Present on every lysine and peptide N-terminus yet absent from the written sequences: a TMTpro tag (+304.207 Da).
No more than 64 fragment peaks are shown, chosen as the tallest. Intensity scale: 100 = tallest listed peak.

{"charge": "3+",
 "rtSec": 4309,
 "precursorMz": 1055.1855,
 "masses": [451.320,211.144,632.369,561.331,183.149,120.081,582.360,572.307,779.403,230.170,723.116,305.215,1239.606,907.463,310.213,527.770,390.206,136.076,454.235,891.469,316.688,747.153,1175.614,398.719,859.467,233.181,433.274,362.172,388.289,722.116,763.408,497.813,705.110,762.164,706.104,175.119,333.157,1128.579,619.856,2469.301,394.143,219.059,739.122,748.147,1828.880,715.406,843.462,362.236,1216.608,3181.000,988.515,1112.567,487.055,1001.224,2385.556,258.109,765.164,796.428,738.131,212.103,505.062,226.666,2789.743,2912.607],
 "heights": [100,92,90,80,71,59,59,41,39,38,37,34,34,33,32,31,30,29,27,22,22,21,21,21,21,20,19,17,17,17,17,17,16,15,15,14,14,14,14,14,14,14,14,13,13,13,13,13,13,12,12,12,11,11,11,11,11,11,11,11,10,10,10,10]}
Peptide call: GAQAM(+15.99)QFGQPLVFDMAYENYMK
Certainty: 99%
Mods: oxidation on M5; Chemical formula: C130[13C]14H217N29[15N]4O40S3; Calculated monoisotopic mass: 3162.5474 Da; Mass error: -4.0 ppm; Share of listed intensity explained: 49%; Bonds covered: 11 of 21; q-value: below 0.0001; From protein: tRNA methyltransferase 10 homolog C (TRMT10C, Q7L0Y3); Position in protein: 195-216; Organism: Homo sapiens
Fragment ions: 120.081 [imm F]; 136.076 [imm Y]; 305.215 [whole tag]; 310.213 [PLV internal]; 333.157 [QFG internal]; 362.172 [VFD internal]; 362.236 [b1]; 394.143 [FDM internal]; 433.274 [b2]; 451.320 [y1]; 561.331 [b3]; 572.307 [PLVFD internal]; 582.360 [y2]; 632.369 [b4]; 715.406 [b5-CH4SO]; 779.403 [b5]; 843.462 [b6-CH4SO]; 859.467 [y4]; 907.463 [b6]; 988.515 [y5]; 1175.614 [b9-CH4SO]; 1239.606 [b9]

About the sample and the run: Taxonomy: Homo sapiens. Sample conditions: strain: LNCaP; material: nuclear lysate. The protease here was trypsin. Instrument = Orbitrap Exploris 480; fragmentation = HCD.